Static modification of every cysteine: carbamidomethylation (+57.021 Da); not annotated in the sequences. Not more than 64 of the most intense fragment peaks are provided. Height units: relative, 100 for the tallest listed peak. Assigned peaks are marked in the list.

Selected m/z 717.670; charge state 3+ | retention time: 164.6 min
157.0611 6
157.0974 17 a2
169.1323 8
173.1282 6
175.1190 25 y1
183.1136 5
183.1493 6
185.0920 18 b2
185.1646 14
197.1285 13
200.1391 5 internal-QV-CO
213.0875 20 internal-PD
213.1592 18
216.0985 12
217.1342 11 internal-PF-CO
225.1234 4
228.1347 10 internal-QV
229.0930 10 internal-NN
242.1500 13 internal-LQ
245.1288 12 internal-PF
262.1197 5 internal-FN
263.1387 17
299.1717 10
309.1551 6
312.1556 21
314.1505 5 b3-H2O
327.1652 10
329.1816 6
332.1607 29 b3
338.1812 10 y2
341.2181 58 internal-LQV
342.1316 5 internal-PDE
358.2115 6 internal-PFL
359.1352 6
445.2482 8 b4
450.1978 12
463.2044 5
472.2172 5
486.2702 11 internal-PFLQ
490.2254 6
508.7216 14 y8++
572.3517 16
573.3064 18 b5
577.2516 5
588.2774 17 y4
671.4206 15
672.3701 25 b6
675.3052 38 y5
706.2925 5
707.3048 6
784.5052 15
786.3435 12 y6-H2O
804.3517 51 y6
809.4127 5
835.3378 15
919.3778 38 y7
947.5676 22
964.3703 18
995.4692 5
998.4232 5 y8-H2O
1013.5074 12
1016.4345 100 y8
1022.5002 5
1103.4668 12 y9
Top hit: SPFLQVFNNSPDESSYYR picked at isotope +1 (high, 90%)
Modifications: none; Explained intensity: 64%; Observed mass: 2149.988 Da (M+1 peak); Order not fixed by the main ion series: S1-P2, F7-N9, S15-Y16

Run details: Origin (species): Homo sapiens. Recorded for this sample: material: colon mucosa biopsy (sigmoid); clinical group: healthy control; method: nanoLC C18, Q Exactive Plus, positive DDA, label-free. Proteins were subjected to digestion with trypsin. Ion dissociation was performed by HCD.